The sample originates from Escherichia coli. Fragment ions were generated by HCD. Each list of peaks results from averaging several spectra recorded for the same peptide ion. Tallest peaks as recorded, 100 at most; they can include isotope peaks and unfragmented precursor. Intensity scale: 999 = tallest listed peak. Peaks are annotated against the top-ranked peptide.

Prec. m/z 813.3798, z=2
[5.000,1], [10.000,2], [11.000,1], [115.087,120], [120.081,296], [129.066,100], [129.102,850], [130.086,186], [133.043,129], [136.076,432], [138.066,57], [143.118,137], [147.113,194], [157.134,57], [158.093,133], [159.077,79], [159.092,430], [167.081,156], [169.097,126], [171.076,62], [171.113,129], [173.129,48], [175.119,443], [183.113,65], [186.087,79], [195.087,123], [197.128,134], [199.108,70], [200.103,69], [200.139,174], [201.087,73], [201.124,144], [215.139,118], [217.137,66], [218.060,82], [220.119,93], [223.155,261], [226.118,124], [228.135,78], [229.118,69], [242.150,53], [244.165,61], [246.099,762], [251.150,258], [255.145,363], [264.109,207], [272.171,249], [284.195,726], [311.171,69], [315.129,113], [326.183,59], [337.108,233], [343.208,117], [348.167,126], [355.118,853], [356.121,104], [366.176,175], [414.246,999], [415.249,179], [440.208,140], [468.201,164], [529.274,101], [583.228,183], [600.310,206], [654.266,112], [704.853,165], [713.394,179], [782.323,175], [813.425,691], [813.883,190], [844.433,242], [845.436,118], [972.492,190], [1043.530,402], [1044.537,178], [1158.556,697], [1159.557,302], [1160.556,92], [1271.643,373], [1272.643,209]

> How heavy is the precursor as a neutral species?
The value is 1624.745 Da, the product of (m/z − 1.00728) and 2.

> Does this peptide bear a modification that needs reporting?
Yes. Reportable: carbamidomethylation on C2.

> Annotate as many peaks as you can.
{"133.043": "immonium C(cam)", "158.093": "y1-NH3+", "169.097": "int. AP", "175.119": "y1+", "200.103": "int. AQ", "201.124": "int. LD-CO", "218.060": "b2+", "223.155": "int. HL-CO", "229.118": "int. LD", "251.150": "int. HL", "255.145": "y2-NH3+", "272.171": "y2+", "315.129": "int. DAQ", "326.183": "y3-NH3+", "337.108": "b3-H2O+", "343.208": "y3+", "355.118": "b3+", "356.121": "b3+ isotope", "366.176": "int. HLD", "414.246": "y4+", "415.249": "y4+ isotope", "440.208": "a4+", "468.201": "b4+", "529.274": "y5+", "583.228": "b5+", "600.310": "y6+", "654.266": "b6+", "704.853": "y13++", "713.394": "y7+", "782.323": "b7+", "844.433": "y8+", "845.436": "y8+ isotope", "972.492": "y9+", "1043.530": "y10+", "1044.537": "y10+ isotope", "1158.556": "y11+", "1159.557": "y11+ isotope", "1160.556": "y11+ 2nd isotope", "1271.643": "y12+", "1272.643": "y12+ isotope"}

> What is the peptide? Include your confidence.
1. GC(+57.02)HLDAQMIADAAPR	firm, 99%

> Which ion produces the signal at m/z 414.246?
The peak at m/z 414.246 is y4+: the last 4 residues (AAPR), charge 1+.

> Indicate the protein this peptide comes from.
Hydrogenase maturation factor HypB (hypB, P0AAN3), residues 165 to 179.

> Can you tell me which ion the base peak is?
The signal at m/z 414.246 is annotated y4+: the last 4 residues (AAPR), charge 1+.